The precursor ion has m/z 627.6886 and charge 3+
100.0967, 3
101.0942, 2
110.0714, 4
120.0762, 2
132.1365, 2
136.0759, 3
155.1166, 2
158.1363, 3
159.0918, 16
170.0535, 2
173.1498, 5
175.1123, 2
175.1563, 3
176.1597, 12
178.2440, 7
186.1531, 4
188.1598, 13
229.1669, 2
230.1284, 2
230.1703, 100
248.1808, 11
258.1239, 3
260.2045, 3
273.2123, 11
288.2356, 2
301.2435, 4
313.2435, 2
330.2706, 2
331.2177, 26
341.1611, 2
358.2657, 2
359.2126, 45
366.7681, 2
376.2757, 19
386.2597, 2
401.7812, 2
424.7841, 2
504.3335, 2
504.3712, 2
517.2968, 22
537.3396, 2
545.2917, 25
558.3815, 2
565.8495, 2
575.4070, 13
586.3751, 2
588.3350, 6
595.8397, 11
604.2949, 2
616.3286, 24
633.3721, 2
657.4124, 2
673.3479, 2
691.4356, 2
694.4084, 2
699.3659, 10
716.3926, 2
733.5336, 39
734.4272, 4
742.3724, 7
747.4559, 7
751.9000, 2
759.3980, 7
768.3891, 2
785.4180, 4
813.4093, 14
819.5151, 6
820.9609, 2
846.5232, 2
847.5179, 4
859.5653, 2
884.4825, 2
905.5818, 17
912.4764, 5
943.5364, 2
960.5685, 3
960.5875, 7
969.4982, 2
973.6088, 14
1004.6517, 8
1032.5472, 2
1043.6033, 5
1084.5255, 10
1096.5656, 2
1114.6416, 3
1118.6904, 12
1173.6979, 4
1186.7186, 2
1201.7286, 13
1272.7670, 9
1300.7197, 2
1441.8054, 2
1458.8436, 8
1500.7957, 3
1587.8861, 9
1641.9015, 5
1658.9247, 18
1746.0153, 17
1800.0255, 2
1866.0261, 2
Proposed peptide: [TMT6plex]-EWAM[Oxidation]NVGDK[TMT6plex]K[TMT6plex] (99%)
Modifications: a TMT 6/10/11-plex tag on the N-terminus, oxidation on M4, a TMT 6/10/11-plex tag on K9 and a TMT 6/10/11-plex tag on K10
Elemental formula: C75[13C]12H140N17[15N]3O23S
Precursor error: +0.3 ppm
Matched intensity: 57%
Cleavages seen: 9 of 9
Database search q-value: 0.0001
Taxon: Homo sapiens
Stretches of unproven order: none
Assignments: 230.17 intact tag; 359.21 b1; 733.53 y2; 331.22 a1; 545.29 b2; 616.33 b3; 517.30 a2; 376.28 y1; 905.58 y4; 159.09 immonium W; 813.41 b5-64; 1201.73 y7-64; 1118.69 y6; 1084.53 b8-64; 699.37 b4-64; 1272.77 y8-64; 1004.65 y5; 1458.84 y9-64; 588.34 a3; 912.48 b6-64; 424.78 y3^2; 969.50 b7-64; 633.37 y7^2; 358.27 y1-18

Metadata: This one is from Homo sapiens. Sample details: material: secretome (cell culture supernatant). Proteins were proteolysed with trypsin. MS instrument: Q Exactive.